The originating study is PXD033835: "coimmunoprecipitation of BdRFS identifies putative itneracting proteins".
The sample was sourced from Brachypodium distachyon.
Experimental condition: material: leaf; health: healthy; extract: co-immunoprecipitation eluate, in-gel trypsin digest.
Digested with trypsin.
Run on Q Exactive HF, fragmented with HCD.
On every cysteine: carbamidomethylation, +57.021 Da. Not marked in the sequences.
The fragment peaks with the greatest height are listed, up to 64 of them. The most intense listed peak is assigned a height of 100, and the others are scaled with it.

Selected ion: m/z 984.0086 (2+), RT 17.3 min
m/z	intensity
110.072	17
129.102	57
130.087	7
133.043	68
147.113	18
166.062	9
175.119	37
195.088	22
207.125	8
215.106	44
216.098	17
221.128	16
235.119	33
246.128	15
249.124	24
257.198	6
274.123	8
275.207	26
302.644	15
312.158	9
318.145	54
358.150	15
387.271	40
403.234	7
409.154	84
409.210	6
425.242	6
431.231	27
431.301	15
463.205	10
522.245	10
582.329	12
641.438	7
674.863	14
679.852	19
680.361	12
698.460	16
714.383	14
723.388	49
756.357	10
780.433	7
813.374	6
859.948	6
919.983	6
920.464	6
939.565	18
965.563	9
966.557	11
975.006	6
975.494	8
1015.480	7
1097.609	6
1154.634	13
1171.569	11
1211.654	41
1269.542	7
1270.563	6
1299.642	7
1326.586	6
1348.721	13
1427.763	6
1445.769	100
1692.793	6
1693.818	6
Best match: TFCIPHGGGGPGMGPIGVKK
Confidence: 99%
Competing matches: none
Error: +5.6 ppm | Intensity explained: 64% | Backbone bonds with an ion: 12 of 19 | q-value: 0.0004 | Protein match: Glycine cleavage system P protein (LOC100845191, I1HQW3) | Organism: Brachypodium distachyon | Residues whose order the peaks leave open: T1-F2, G9-M13, P15-I16, G17-V18
Annotated peaks: 110.072 H immonium | 129.102 y1-H2O | 130.087 y1-NH3 | 133.043 C(cam) immonium | 147.113 y1 | 195.088 HG internal | 207.125 PH-CO internal | 221.128 a2 | 235.119 PH internal | 246.128 CI-CO internal | 249.124 b2 | 257.198 y2-H2O | 274.123 CI internal | 275.207 y2 | 409.154 b3 | 431.301 y4 | 463.205 PHGGGG internal | 522.245 b4 | 641.438 y6 | 674.863 y15²⁺ | 698.460 y7 | 723.388 y16²⁺ | 756.357 b6 | 813.374 b7 | 859.948 y18²⁺ | 966.557 y10-NH3 | 975.006 precursor-H2O²⁺ | 975.494 precursor-NH3²⁺ | 1097.609 y12 | 1154.634 y13 | 1211.654 y14 | 1269.542 b13 | 1326.586 b14 | 1348.721 y15 | 1445.769 y16 | 1692.793 b18